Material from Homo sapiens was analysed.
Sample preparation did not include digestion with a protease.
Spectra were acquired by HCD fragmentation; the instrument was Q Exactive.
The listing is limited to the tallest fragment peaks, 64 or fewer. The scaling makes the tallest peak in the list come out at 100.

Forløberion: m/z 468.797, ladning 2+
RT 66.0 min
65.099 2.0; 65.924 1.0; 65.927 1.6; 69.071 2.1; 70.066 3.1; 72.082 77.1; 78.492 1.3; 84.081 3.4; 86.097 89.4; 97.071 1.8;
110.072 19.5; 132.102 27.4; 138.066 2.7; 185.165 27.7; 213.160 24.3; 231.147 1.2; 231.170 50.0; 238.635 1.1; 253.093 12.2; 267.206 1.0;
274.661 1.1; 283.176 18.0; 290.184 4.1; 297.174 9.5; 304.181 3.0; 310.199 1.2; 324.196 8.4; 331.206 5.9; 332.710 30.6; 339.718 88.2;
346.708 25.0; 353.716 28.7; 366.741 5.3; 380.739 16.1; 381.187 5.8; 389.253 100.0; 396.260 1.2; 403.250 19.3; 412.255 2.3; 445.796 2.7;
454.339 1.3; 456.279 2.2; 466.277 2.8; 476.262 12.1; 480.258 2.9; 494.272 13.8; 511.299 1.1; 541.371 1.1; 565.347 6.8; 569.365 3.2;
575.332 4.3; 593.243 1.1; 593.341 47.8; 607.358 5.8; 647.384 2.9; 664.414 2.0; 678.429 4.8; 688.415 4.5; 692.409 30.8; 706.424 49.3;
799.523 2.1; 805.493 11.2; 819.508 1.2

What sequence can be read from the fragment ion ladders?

The precursor ion at m/z 468.797 carries charge 2+, so its neutral mass is 935.579 Da.

The y ions, taken from the C-terminus, build up from water plus a proton (19.018):
y1 132.102: +113.084 = L/I
y2 231.170: +99.068 = V
y? 799.523: +568.353 = residues not identified by this step
Subtracting the last y ion from MH+: 137.06 = H

b series, read from the N-terminus, beginning at a proton (1.007):
b2 253.093: +252.086 = a gap that could be D + H
b3 381.187: +128.094 = K
b4 494.272: +113.085 = L/I
b5 593.341: +99.069 = V
b6 706.424: +113.083 = L/I
b7 805.493: +99.069 = V
Interval from the last b ion to the full peptide (MH+ less H2O): 113.08 = L/I

Between the cleavages of b 253.093 and y 799.523, by the precursor mass: 115.02 = D

This spectrum was matched to HDKIVIVL, which has a computed mass of 935.580 Da. Telling L from I takes more than these masses.

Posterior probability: 0.99
What each peak is:
72.082	imm(V)
84.081	imm(K-NH3)
86.097	imm(L/I)
110.072	imm(H)
132.102	y1
213.160	y2-H2O
231.170	y2
238.635	b4-H2O++
253.093	b2
297.174	b5++
353.716	b6++
381.187	b3
403.250	b7++
454.339	internal KIVI
456.279	internal DKIV
466.277	a4
476.262	b4-H2O
494.272	b4
565.347	a5
575.332	b5-H2O
593.341	b5
678.429	a6
688.415	b6-H2O
706.424	b6
799.523	y7
805.493	b7